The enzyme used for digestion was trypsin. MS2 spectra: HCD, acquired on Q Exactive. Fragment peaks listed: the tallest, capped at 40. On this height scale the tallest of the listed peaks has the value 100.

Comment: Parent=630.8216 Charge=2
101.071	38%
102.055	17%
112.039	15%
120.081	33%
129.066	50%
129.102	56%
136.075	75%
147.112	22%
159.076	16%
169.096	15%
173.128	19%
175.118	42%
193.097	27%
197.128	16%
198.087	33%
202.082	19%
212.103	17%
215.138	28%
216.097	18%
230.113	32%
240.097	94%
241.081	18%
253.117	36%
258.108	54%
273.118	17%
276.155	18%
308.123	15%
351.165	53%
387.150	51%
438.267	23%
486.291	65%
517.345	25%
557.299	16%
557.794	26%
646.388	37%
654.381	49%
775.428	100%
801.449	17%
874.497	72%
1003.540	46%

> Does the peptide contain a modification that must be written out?
Yep: acetylation on the N-terminus.

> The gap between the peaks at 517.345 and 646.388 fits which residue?
The distance between the peaks is 129.043, which fits the residue mass of glutamate (E), 129.043.

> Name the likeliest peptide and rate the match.
[Acetyl]-SQEVEETLKR
Confidence: good
Also possible: nothing close

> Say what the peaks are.
y1 (175.118), y4 (517.345), y5 (646.388), y6 (775.428), y7 (874.497), y8 (1003.540), b2 (258.108), b3 (387.150), y9-H2O++ (557.299), y9-NH3++ (557.794), b2-H2O (240.097), b2-NH3 (241.081), a1 (102.055), a2 (230.113), internal TL-H2O (197.128), internal TL (215.138), imm. Q (101.071)